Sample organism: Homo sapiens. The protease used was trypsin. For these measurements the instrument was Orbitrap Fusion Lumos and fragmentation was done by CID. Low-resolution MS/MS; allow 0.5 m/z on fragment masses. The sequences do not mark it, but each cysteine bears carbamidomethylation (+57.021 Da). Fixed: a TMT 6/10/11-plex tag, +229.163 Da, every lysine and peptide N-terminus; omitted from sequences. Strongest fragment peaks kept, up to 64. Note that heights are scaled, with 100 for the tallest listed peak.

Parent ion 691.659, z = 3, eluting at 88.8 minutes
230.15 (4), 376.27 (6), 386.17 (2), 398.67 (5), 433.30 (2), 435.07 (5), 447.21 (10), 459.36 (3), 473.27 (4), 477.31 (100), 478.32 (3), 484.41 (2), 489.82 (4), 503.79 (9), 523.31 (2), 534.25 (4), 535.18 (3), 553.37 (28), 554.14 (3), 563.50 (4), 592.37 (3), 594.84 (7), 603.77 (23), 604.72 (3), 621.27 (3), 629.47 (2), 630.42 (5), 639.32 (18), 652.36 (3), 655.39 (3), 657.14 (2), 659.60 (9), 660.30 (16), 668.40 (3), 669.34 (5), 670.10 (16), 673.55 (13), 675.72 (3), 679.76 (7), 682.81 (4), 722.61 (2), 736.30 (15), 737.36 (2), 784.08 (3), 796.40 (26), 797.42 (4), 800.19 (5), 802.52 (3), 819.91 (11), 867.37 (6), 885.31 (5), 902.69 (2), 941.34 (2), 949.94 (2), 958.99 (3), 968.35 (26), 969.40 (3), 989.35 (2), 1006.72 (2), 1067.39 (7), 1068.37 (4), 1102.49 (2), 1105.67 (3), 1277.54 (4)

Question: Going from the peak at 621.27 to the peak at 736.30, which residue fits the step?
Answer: The residue mass of aspartate (D) is 115.03, which matches the gap of 115.03.

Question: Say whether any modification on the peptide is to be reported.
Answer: Yes, it has oxidation on M2.

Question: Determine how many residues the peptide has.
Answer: Residues: 16.

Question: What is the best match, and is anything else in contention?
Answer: AM[Oxidation]GYQPLVTMDDAMER (99%)

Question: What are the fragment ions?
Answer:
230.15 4 unassigned
376.27 6 unassigned
386.17 2 unassigned
398.67 5 unassigned
433.30 2 unassigned
435.07 5 unassigned
447.21 10 b6²⁺
459.36 3 unassigned
473.27 4 unassigned
477.31 100 a3
478.32 3 unassigned
484.41 2 unassigned
489.82 4 unassigned
503.79 9 b7²⁺
523.31 2 unassigned
534.25 4 y9²⁺
535.18 3 unassigned
553.37 28 b8²⁺
554.14 3 unassigned
563.50 4 unassigned
592.37 3 unassigned
594.84 7 b9-H2O²⁺
603.77 23 b9²⁺
604.72 3 unassigned
621.27 3 y5
629.47 2 unassigned
630.42 5 unassigned
639.32 18 y11²⁺
652.36 3 unassigned
655.39 3 unassigned
657.14 2 unassigned
659.60 9 unassigned
660.30 16 b10-H2O²⁺
668.40 3 b4
669.34 5 b10²⁺
670.10 16 unassigned
673.55 13 unassigned
675.72 3 unassigned
679.76 7 unassigned
682.81 4 unassigned
722.61 2 unassigned
736.30 15 y6
737.36 2 y6 13C
784.08 3 unassigned
796.40 26 b5
797.42 4 b5 13C
800.19 5 unassigned
802.52 3 unassigned
819.91 11 b13²⁺
867.37 6 y7
885.31 5 unassigned
902.69 2 unassigned
941.34 2 unassigned
949.94 2 b15²⁺
958.99 3 unassigned
968.35 26 y8
969.40 3 y8 13C
989.35 2 unassigned
1006.72 2 unassigned
1067.39 7 y9
1068.37 4 y9 13C
1102.49 2 unassigned
1105.67 3 b8
1277.54 4 y11

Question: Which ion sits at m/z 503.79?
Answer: m/z 503.79 is identified as b7²⁺, representing the first 7 residues (AMGYQPL), charge 2+.

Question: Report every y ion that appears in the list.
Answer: y5, y6, y7, y8, y9 and y11.

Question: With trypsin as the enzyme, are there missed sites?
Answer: Count: 0.